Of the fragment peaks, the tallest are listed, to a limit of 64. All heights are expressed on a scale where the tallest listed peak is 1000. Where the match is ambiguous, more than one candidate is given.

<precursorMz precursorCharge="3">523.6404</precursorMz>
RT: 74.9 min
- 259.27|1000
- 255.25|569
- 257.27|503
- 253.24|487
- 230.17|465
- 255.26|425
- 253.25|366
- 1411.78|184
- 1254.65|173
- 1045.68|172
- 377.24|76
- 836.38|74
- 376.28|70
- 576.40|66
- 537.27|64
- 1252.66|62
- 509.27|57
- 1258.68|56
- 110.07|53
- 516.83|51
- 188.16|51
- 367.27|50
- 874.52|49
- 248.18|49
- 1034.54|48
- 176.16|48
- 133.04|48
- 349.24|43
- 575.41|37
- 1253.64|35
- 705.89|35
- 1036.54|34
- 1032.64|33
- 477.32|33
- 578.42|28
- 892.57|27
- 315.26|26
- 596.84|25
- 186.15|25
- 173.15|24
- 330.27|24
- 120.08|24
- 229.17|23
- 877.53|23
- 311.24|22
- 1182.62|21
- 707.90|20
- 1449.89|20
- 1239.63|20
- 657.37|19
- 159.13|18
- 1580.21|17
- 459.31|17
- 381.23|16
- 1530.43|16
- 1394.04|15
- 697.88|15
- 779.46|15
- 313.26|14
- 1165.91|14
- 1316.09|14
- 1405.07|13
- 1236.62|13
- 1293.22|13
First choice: (+229.16)-FC(+57.02)PSDK(+229.16)K(+229.16) (confidence 0.90)
Mods: a TMT 6/10/11-plex tag on the N-terminus, carbamidomethylation on C2, a TMT 6/10/11-plex tag on K6 and a TMT 6/10/11-plex tag on K7 | Calculated mass: 1567.9001 Da | Precursor mass error: -0.5 ppm | Explained intensity: 18% | Bonds covered: 4 of 6 | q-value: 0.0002 | Measured neutral mass: 1567.899 Da
Marked peaks:
120.08,Imm-F
133.04,Imm-C(cam)
230.17,cleaved tag
349.24,a(1)
367.27,y(2)(2+)
376.28,y(1)
377.24,b(1)
509.27,a(2)
516.83,y(5)(2+)
537.27,b(2)
596.84,y(6)(2+)
836.38,b(5)
1032.64,y(5)

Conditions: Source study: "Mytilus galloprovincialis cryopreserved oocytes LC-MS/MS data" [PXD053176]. Organism of origin: Mytilus galloprovincialis. Recorded for this sample: material: oocytes; multiplexed conditions: seawater control, DMSO 1.5 M, ethylene glycol 1.5 M, each cryoprotectant with flash freezing or monitored slow freezing; fraction: 7. Digestion of the proteins employed trypsin. Instrument of acquisition: LTQ Orbitrap Elite.